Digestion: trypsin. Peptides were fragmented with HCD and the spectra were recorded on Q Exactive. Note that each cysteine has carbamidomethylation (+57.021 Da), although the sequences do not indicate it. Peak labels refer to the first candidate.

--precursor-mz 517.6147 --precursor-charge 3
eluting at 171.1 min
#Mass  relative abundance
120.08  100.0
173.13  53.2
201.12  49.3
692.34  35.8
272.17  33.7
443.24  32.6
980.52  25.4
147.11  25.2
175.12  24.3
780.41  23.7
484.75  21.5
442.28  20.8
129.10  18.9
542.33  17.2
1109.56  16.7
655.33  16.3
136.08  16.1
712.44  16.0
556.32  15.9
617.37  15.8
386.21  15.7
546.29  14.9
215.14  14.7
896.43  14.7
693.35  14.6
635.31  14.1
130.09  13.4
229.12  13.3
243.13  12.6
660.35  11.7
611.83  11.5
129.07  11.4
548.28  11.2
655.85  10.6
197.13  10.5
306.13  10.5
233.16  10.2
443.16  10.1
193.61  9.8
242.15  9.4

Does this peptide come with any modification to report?
None.

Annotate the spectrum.
147.11 -> y1+, 780.41 -> y6+, 980.52 -> y8+, 1109.56 -> y9+, 611.83 -> y10++, 129.07 -> b2+, 242.15 -> b3+, 129.10 -> y1-H2O+, 130.09 -> y1-NH3+, 120.08 -> imm(F), 136.08 -> imm(Y)

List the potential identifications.
1. GALSLESLSFHYVK [very high, 99%]

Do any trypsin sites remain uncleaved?
No site was missed.